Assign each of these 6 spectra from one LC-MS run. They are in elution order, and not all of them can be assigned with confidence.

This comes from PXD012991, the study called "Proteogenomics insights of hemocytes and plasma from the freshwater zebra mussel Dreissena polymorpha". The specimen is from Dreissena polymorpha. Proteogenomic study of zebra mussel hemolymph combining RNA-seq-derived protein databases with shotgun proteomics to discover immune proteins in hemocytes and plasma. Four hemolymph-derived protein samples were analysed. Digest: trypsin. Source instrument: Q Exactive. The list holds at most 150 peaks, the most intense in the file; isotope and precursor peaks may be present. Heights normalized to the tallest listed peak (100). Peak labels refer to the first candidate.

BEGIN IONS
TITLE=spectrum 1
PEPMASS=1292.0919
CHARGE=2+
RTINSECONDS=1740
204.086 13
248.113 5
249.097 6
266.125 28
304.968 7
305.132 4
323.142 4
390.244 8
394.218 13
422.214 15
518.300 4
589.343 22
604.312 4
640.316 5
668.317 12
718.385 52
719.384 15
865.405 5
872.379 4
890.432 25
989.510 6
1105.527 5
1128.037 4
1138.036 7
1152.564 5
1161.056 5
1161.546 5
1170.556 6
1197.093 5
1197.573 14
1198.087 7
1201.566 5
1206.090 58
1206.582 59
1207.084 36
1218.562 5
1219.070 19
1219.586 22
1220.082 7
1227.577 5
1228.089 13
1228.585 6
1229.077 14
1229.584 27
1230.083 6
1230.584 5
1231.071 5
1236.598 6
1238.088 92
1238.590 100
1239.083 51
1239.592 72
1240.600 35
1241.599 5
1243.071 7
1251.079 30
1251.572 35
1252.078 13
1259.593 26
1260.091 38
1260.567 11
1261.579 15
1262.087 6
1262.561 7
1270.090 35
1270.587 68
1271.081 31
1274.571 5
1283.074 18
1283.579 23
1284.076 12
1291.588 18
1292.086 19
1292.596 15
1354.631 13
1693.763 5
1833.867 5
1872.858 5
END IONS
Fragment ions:
390.244  y3 +SKR
518.300  y4 +Q
589.343  y5 +A
718.385  y6 +E
890.432  y8 +GD
989.510  y9 +V
1152.564  y10 +Y
266.125  b2 +HQ
323.142  b3 +G
422.214  b4 +V
668.317  b6 +M(+15.99)V
248.113  b2-H2O
249.097  b2-NH3
305.132  b3-H2O
394.218  a4
719.384  y6 isotope
Rank 1: HQGVM(+15.99)VGMGLKDC(+57.02)YVGDEAQSKR via the M+2 peak
Certainty: moderate
Next best: HQGVMVGM(+15.99)GLKDC(+57.02)YVGDEAQSKR via the M+2 peak (very weak)
The site of the modification is ambiguous.

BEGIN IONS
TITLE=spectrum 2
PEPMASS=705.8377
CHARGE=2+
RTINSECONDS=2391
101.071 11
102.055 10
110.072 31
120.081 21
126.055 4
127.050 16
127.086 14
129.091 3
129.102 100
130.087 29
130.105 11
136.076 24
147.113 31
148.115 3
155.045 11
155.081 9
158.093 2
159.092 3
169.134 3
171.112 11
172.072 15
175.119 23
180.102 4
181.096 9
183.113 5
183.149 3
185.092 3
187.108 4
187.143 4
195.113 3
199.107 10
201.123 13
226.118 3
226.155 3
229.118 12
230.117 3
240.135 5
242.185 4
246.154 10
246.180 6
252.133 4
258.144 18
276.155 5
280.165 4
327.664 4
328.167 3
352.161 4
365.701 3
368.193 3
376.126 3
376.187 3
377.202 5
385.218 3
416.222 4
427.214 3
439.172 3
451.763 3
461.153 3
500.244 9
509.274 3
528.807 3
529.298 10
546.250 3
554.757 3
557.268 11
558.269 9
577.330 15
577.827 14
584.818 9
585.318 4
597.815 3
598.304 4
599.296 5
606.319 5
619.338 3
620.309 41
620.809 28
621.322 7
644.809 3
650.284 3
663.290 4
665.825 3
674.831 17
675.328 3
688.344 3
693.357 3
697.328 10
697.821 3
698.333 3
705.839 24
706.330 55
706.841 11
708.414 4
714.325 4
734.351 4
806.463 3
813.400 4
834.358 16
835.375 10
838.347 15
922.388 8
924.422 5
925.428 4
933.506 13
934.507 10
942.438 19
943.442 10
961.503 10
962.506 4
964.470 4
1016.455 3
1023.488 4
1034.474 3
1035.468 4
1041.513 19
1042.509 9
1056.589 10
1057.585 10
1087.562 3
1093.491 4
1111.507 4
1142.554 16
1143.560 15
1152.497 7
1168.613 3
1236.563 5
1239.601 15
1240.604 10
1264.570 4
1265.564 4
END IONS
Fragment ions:
147.113  y1 +K
276.155  y2 +E
377.202  y3 +T
714.325  y6 +D(+21.98)VT
813.400  y7 +V
942.438  y8 +E
1041.513  y9 +V
1142.554  y10 +T
1239.601  y11 +P
620.309  y11++
172.072  b2 +GN
834.358  b8
1034.474  b10 +VT
1264.570  b12 +TE
129.102  y1-H2O
130.087  y1-NH3
258.144  y2-H2O
924.422  y8-H2O
1023.488  y9-H2O
155.045  b2-NH3
352.161  b4-H2O
1016.455  b10-H2O
1236.563  a12
697.328  parent-NH3++
705.839  parent++
102.055  imm. E
130.105  y1-H2O isotope
148.115  y1 isotope
620.809  y11++ isotope
925.428  y8-H2O isotope
943.442  y8 isotope
1035.468  b10 isotope
1042.509  y9 isotope
1143.560  y10 isotope
1240.604  y11 isotope
1265.564  b12 isotope
Rank 1: GNPTVEVDVTTEK, carrying a sodium ion in place of a proton (+21.982 Da) at an undetermined site
Certainty: strong
Next best: n/a

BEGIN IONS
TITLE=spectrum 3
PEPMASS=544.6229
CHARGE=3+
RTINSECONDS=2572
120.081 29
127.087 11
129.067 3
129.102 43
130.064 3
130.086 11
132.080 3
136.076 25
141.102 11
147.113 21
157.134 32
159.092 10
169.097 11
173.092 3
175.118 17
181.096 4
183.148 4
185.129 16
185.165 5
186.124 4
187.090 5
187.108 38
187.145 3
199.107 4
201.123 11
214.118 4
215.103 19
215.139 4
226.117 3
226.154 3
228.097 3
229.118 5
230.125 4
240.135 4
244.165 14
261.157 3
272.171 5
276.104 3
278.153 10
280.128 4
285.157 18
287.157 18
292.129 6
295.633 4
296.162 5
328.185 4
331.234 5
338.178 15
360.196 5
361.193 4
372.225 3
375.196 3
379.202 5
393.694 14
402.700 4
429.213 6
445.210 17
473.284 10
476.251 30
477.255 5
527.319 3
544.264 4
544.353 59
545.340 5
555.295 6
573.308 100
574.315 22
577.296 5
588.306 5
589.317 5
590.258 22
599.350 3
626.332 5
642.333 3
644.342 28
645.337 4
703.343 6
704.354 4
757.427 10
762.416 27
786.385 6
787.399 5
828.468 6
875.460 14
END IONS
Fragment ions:
147.113  y1 +K
278.153  y2 +M
379.202  y3 +T
476.251  y4 +P
573.308  y5 +P
287.157  y5++
644.342  y6 +A
757.427  y7 +L
828.468  y8 +A
276.104  b2 +M(+15.99)Q
590.258  b4 +K(+57.02)E
295.633  b4++
703.343  b5 +I
402.700  b6++ +T
129.102  y1-H2O
130.086  y1-NH3
361.193  y3-H2O
181.096  y3-H2O++
555.295  y5-H2O
626.332  y6-H2O
786.385  b6-H2O
393.694  b6-H2O++
429.213  b7-H2O++
296.162  internal PPT
477.255  y4 isotope
574.315  y5 isotope
Rank 1: M(+15.99)QK(+57.02)EITALAPPTMK
Certainty: moderate
Next best: M(+15.99)QKE(+57.02)ITALAPPTMK (very weak)
The site of the modification is ambiguous.

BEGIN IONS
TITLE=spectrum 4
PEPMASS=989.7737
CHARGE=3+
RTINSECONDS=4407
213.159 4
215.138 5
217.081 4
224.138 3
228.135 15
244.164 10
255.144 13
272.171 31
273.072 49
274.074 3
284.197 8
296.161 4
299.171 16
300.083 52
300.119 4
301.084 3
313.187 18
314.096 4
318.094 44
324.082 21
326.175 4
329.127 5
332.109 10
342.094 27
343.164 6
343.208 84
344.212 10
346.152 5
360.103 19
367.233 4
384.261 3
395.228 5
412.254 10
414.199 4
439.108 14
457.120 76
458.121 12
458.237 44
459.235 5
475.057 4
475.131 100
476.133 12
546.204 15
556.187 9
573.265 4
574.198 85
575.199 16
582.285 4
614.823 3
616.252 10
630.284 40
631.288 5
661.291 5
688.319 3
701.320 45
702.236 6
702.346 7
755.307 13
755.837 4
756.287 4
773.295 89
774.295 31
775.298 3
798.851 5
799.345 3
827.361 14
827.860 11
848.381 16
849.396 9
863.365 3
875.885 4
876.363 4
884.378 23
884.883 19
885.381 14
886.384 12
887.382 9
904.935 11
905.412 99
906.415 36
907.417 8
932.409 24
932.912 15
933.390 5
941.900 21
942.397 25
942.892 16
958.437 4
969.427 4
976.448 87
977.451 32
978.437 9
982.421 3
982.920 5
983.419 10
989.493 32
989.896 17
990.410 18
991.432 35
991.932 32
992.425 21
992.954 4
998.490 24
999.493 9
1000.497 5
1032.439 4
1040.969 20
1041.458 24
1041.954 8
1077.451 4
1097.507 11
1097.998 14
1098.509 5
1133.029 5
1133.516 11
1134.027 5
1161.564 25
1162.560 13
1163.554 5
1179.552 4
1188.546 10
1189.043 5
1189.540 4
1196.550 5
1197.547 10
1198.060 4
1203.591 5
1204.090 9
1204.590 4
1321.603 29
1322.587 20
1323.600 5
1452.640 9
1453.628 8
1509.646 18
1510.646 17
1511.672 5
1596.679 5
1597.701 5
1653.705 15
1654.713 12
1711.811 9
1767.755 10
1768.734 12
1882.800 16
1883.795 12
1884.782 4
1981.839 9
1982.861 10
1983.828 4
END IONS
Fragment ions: none
Rank 1: not identified

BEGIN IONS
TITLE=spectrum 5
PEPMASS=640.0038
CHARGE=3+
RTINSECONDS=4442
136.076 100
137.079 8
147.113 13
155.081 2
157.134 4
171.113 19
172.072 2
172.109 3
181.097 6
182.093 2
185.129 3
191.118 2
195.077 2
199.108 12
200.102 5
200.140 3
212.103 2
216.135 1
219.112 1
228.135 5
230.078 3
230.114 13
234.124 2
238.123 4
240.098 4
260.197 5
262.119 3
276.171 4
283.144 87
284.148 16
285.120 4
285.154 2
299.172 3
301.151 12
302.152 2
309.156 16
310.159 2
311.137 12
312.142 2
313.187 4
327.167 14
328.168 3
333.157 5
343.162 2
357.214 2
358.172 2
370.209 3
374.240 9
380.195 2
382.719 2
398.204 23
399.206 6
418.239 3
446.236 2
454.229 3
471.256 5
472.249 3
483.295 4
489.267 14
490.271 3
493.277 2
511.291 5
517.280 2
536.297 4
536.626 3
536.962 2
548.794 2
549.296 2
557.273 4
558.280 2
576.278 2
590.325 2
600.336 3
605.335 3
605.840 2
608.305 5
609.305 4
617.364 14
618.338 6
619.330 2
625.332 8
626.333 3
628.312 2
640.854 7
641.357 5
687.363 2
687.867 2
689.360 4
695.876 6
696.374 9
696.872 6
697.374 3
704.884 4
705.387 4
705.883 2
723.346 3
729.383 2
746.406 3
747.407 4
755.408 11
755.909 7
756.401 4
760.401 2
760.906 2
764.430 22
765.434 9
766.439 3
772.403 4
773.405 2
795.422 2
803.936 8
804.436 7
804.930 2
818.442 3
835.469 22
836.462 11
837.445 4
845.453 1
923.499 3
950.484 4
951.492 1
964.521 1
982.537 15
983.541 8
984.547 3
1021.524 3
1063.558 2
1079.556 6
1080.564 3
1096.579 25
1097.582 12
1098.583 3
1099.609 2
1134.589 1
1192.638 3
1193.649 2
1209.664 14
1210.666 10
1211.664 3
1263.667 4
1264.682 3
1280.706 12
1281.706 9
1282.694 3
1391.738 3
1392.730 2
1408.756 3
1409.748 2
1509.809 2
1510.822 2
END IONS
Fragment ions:
147.113  y1 +K
260.197  y2 +I
374.240  y3 +N
489.267  y4 +D
617.364  y5 +K
764.430  y6 +F
382.719  y6++
835.469  y7 +A
418.239  y7++
982.537  y8 +F
1096.579  y9 +N
548.794  y9++
1209.664  y10 +L
605.335  y10++
1280.706  y11 +A
1408.756  y12 +Q
704.884  y12++
1509.809  y13 +T
755.408  y13++
803.936  y14++ +P
311.137  b2 +YF
357.214  y3-NH3
471.256  y4-H2O
600.336  y5-NH3
747.407  y6-NH3
818.442  y7-NH3
964.521  y8-H2O
1079.556  y9-NH3
1192.638  y10-NH3
1263.667  y11-NH3
1391.738  y12-NH3
695.876  y12-H2O++
696.374  y12-NH3++
795.422  y14-NH3++
283.144  a2
380.195  a3
157.134  internal AL-CO
171.113  internal PT-CO
172.109  internal QA-CO
181.097  internal PT-H2O
185.129  internal AL
191.118  internal FA-CO
199.108  internal PT
200.102  internal QA
200.140  internal LN-CO
212.103  internal TQ-H2O
219.112  internal FA
228.135  internal LN
230.078  internal DN
230.114  internal TQ
234.124  internal NF-CO
262.119  internal NF
276.171  internal FK
299.172  internal ALN
301.151  internal TQA
309.156  internal PTQ-H2O
313.187  internal QAL
327.167  internal PTQ
333.157  internal NFA
343.162  internal DNI
358.172  internal KDN
398.204  internal PTQA
511.291  internal PTQAL
625.332  internal PTQALN
136.076  imm. Y
137.079  imm. Y isotope
284.148  a2 isotope
285.154  a2 2nd isotope
302.152  internal TQA isotope
310.159  internal PTQ-H2O isotope
312.142  b2 isotope
328.168  internal PTQ isotope
399.206  internal PTQA isotope
490.271  y4 isotope
549.296  y9++ isotope
605.840  y10++ isotope
626.333  internal PTQALN isotope
696.872  y12-NH3++ isotope
697.374  y12-NH3++ 2nd isotope
705.387  y12++ isotope
705.883  y12++ 2nd isotope
755.909  y13++ isotope
765.434  y6 isotope
766.439  y6 2nd isotope
804.436  y14++ isotope
983.541  y8 isotope
984.547  y8 2nd isotope
1080.564  y9-NH3 isotope
1097.582  y9 isotope
1098.583  y9 2nd isotope
1193.649  y10-NH3 isotope
1210.666  y10 isotope
1211.664  y10 2nd isotope
1281.706  y11 isotope
1392.730  y12-NH3 isotope
1409.748  y12 isotope
1510.822  y13 isotope
Rank 1: YFPTQALNFAFKDNIK via the M+1 peak
Certainty: very strong
Next best: n/a
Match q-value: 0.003

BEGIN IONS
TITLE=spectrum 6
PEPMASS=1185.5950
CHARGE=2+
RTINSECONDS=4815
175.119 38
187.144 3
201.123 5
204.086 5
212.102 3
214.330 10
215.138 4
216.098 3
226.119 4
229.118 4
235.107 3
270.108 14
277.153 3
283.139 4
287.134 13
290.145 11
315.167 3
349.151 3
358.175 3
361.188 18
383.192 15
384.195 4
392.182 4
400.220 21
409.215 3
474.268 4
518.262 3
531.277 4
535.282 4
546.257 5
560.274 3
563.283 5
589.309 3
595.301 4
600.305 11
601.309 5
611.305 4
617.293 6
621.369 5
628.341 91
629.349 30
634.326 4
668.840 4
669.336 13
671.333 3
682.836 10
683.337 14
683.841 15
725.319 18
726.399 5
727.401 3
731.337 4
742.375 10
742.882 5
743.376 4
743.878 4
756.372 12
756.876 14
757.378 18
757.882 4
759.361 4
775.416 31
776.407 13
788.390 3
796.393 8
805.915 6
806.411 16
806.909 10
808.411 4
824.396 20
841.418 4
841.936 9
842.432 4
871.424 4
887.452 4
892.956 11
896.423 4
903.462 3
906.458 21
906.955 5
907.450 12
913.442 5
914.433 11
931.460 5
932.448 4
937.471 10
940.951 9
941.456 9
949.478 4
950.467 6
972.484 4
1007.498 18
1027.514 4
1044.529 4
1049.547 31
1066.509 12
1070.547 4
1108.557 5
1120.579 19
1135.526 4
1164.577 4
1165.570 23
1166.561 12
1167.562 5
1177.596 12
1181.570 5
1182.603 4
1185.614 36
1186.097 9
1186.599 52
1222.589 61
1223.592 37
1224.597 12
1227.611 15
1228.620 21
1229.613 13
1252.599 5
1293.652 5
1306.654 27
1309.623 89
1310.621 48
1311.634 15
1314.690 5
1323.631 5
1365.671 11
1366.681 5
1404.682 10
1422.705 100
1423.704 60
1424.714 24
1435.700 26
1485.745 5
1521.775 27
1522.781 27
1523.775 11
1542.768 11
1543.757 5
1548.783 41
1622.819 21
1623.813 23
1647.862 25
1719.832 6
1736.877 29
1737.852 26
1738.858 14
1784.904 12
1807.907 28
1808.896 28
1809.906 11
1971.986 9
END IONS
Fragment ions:
175.119  y1 +R
290.145  y2 +D
361.188  y3 +A
474.268  y4 +I
628.341  y6 +PG
775.416  y7 +F
906.458  y8 +M
1007.498  y9 +T
1108.557  y10 +T
1165.570  y11 +G
1222.589  y12 +G
1309.623  y13 +S
1422.705  y14 +L
1521.775  y15 +V
1622.819  y16 +T
1736.877  y17 +N
1807.907  y18 +A
287.134  b2 +K(+43.01)D
400.220  b3 +L
563.283  b4 +Y
634.326  b5 +A
1404.682  y14-H2O
1719.832  y17-NH3
270.108  b2-NH3
383.192  b3-NH3
546.257  b4-NH3
617.293  b5-NH3
731.337  b6-NH3
931.460  b8-NH3
1044.529  b9-NH3
201.123  internal TV
216.098  internal NT
229.118  internal DL
235.107  internal YA
277.153  internal LY
315.167  internal NTV
349.151  internal YAN
392.182  internal DLY
384.195  b3-NH3 isotope
629.349  y6 isotope
1223.592  y12 isotope
1224.597  y12 2nd isotope
1310.621  y13 isotope
1311.634  y13 2nd isotope
1423.704  y14 isotope
1424.714  y14 2nd isotope
1522.781  y15 isotope
1523.775  y15 2nd isotope
1623.813  y16 isotope
1808.896  y18 isotope
1809.906  y18 2nd isotope
Rank 1: K(+43.01)DLYANTVLSGGTTMFPGIADR
Certainty: moderate
Next best: (+43.01)-KDLYANTVLSGGTTMFPGIADR (very weak)
The site of the modification is ambiguous.